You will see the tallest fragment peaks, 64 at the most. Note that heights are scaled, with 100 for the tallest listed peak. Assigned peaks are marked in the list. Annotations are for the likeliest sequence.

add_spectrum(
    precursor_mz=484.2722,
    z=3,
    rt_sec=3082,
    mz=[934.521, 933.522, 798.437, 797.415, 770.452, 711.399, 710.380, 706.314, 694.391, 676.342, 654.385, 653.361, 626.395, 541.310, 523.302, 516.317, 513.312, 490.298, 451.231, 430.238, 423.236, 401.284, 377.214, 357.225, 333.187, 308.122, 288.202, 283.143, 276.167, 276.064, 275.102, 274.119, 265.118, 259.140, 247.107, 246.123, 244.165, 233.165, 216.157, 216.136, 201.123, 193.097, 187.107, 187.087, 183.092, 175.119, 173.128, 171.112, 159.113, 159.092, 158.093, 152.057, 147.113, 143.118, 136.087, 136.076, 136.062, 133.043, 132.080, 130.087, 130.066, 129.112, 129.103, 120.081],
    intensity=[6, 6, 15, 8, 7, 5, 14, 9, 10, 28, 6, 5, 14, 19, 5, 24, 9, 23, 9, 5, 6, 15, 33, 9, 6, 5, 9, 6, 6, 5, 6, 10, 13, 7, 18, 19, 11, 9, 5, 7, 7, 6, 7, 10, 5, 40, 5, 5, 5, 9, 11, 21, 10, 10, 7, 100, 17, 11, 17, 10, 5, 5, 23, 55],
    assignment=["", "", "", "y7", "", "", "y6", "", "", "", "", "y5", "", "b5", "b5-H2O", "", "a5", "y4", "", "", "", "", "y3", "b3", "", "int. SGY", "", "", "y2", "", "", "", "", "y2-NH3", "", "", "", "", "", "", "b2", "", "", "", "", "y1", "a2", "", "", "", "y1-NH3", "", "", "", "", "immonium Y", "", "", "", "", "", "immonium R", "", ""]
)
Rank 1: VTRPSISGYITTR (confidence 99%)
PTMs: none; Calculated monoisotopic mass: 1449.7940 Da; Intensity explained: 37%; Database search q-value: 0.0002; From protein: NADPH:quinone reductase (qor, B4EYI5); Residues: 261-273; Protein's organism: Proteus mirabilis; Observed mass: 1449.795 Da; Order not shown by the fragments: V1-T2, P4-S5

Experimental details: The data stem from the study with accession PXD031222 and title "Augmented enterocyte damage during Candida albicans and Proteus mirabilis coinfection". Organisms in this study: Candida albicans and Proteus mirabilis HI4320. Conditions of this sample: strain: HI4320; medium: KBM cell culture medium; treatment: none (unconditioned medium); time: 5 h. Peptides were produced with trypsin as the protease. Data acquired on Q Exactive HF.